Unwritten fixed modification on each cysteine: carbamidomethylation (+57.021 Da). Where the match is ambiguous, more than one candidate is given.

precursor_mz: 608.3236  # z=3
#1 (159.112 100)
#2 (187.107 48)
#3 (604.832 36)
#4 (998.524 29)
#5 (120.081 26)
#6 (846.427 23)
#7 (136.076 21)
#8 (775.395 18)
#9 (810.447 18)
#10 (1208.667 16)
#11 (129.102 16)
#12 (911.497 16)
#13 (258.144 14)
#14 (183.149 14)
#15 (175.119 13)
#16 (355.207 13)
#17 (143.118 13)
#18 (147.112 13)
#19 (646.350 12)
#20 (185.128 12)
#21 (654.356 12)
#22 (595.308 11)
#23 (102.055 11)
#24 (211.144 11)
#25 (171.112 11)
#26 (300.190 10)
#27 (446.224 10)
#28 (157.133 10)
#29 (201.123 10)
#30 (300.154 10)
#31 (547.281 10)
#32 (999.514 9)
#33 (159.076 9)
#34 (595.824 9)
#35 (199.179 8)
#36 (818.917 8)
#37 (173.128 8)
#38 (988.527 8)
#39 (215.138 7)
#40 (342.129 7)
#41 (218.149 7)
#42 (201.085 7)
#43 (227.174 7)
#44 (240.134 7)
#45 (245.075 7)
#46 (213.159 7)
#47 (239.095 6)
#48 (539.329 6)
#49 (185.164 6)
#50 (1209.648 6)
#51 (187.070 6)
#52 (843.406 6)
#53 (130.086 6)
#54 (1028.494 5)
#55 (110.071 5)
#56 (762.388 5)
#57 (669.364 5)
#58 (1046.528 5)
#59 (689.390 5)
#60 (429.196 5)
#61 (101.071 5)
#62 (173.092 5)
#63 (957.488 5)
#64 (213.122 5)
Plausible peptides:
- SVLADEPLSTGVDAIHAK, probability 99%
Modifications: none
Molecular formula: C79H131N21O28
Calculated monoisotopic mass: 1821.9472 Da
Precursor error: +0.9 ppm
Bond coverage: 12 of 17
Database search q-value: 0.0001
Stretches of unproven order: S1-V2, A4-D5, P7-L8, G11-V12, A14-I15
Peak assignments: 102.06 (imm E) | 110.07 (imm H) | 129.10 (y1-H2O) | 130.09 (y1-NH3) | 147.11 (y1) | 157.13 (internal LA-CO) | 159.08 (internal TG) | 159.11 (a2) | 183.15 (internal PL-CO) | 185.13 (internal LA) | 185.16 (internal VL-CO) | 187.07 (internal AD) | 187.11 (b2) | 201.12 (y2-NH3) | 211.14 (internal PL) | 213.16 (internal VL) | 218.15 (y2) | 240.13 (internal TGV-H2O) | 245.08 (internal DE) | 258.14 (internal TGV) | 300.15 (internal LAD) | 300.19 (b3) | 342.13 (internal DEP) | 355.21 (y3) | 429.20 (internal LADE) | 539.33 (y5) | 595.82 (y12-H2O(2+)) | 604.83 (y12(2+)) | 654.36 (y6) | 669.36 (y13(2+)) | 762.39 (y15(2+)) | 810.45 (y8) | 818.92 (y16(2+)) | 911.50 (y9) | 998.52 (y10) | 1208.67 (y12)

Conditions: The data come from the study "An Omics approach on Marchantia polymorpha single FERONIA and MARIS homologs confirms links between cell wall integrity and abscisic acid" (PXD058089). Organism of origin: Marchantia polymorpha. Cleaved with trypsin. Run on Q Exactive Plus, fragmented with HCD.